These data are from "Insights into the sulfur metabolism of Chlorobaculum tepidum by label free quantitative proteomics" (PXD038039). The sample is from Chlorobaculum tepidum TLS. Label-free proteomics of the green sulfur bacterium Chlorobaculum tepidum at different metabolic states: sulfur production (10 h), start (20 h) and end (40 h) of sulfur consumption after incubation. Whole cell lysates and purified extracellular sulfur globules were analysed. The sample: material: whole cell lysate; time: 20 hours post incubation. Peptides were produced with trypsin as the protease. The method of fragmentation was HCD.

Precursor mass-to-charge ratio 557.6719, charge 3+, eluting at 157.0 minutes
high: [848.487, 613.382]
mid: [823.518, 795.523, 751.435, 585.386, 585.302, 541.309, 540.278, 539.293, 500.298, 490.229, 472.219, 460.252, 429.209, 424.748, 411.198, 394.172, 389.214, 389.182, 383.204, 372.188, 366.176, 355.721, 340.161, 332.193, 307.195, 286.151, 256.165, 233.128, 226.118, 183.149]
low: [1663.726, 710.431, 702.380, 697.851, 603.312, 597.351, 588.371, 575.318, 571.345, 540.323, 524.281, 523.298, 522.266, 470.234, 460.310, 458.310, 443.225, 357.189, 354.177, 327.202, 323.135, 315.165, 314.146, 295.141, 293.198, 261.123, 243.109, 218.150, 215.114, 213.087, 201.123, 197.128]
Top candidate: FRPVLPIPYQTIVK [confident, 99%]
Mods: none | Formula: C82H131N19O18 | Monoisotopic mass: 1669.9919 Da | Precursor error: +1.1 ppm | Share of listed intensity explained: 44% | Bond coverage: 7 of 13 | From protein: Ribonuclease HII (rnhB, Q8KAA5) | Position in protein: 121-134 | Species: Chlorobaculum tepidum | Order not fixed by the main ion series: F1-V4, T11-K14
Peaks accounted for: b5++ (307.195); b6++ (355.721); int PYQ (389.182); y7++ (424.748); y4+ (460.310); int PYQT (490.229); b4+ (500.298); y5-NH3+ (571.345); a5+ (585.386); y5+ (588.371); int PYQTI (603.312); b5+ (613.382); int PYQTIV (702.380); b6+ (710.431); y6+ (751.435); a7+ (795.523); b7+ (823.518); y7+ (848.487)